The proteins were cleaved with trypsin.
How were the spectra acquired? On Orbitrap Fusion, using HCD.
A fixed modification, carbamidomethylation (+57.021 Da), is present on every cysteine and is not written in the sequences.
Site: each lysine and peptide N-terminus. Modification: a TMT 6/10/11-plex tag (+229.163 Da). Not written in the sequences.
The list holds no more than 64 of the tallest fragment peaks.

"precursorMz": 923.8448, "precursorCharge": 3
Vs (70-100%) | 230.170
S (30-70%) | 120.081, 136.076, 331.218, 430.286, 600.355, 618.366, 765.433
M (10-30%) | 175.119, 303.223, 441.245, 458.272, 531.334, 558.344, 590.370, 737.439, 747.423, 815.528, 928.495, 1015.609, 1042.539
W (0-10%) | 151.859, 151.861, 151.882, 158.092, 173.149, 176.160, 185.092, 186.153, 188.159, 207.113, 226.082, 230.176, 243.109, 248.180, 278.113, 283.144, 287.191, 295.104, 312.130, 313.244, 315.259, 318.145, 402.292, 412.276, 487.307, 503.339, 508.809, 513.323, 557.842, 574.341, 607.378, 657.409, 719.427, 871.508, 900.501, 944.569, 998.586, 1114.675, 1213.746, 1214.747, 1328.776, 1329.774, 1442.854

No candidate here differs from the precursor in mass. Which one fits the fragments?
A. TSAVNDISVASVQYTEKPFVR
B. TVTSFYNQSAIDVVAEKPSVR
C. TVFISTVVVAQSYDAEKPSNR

B, sequence TVTSFYNQSAIDVVAEKPSVR. The counts of b and y ions that match are 2 for A, 17 for B and 3 for C.

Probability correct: 99%
Ions assigned: {"120.08": "imm(F)", "136.08": "imm(Y)", "158.09": "y(1)-NH3", "175.12": "y(1)", "185.09": "int(PS)", "230.17": "whole tag", "243.11": "int(NQ)", "278.11": "int(YN)", "303.22": "a(1)", "331.22": "b(1)", "402.29": "a(2)", "412.28": "b(2)-H2O", "430.29": "b(2)", "441.25": "y(4)-NH3", "458.27": "y(4)", "487.31": "int(EK)", "503.34": "a(3)", "513.32": "b(3)-H2O", "531.33": "b(3)", "557.84": "y(8)(2+)", "558.34": "int(AEK)", "590.37": "a(4)", "600.36": "b(4)-H2O", "607.38": "y(9)(2+)", "618.37": "b(4)", "657.41": "int(VAEK)", "737.44": "a(5)", "747.42": "b(5)-H2O", "765.43": "b(5)", "815.53": "y(5)", "900.50": "a(6)", "928.50": "b(6)", "944.57": "y(6)", "998.59": "y(7)-NH3", "1015.61": "y(7)", "1042.54": "b(7)", "1114.68": "y(8)", "1213.75": "y(9)", "1214.75": "y(9) M+1", "1328.78": "y(10)", "1329.77": "y(10) M+1"}